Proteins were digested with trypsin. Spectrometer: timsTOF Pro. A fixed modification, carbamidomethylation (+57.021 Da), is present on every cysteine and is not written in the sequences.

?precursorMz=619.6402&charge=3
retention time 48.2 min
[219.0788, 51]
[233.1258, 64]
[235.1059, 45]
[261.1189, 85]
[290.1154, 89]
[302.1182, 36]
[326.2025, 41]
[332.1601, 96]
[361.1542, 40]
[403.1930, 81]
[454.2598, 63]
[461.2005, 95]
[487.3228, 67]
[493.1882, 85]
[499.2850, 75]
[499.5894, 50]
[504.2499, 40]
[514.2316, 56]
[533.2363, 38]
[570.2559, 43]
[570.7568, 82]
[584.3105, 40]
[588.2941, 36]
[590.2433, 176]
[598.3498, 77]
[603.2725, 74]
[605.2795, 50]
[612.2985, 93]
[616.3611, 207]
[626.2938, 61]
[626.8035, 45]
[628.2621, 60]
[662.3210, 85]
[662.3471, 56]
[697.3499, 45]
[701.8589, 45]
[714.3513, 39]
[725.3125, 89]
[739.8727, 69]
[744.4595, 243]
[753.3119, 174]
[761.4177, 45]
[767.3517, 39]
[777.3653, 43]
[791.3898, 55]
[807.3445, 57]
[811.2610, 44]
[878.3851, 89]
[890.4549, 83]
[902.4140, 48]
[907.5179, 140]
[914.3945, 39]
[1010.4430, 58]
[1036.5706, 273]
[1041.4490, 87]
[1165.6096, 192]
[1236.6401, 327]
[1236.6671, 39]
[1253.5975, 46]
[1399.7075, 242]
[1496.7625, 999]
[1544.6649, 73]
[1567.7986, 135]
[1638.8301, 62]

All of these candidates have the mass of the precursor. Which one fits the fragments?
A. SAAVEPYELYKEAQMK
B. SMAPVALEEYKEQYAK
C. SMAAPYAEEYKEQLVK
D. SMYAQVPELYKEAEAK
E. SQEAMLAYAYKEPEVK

Result: C, SMAAPYAEEYKEQLVK. Matched b and y ions per candidate: 1 for A, 4 for B, 15 for C, 3 for D and 0 for E.

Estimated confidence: almost certain, 99%
Peak annotations: 219.08 b2, 235.11 internal YA, 290.12 b3, 332.16 internal APY, 361.15 b4, 454.26 y7++, 461.20 internal PYAE, 487.32 y4, 493.19 internal YAEE, 499.29 internal KEQL, 590.24 internal PYAEE, 598.35 y5-H2O, 616.36 y5, 739.87 y12-H2O++, 744.46 y6, 753.31 internal PYAEEY, 907.52 y7, 1036.57 y8, 1165.61 y9, 1236.64 y10, 1399.71 y11, 1496.76 y12, 1567.80 y13, 1638.83 y14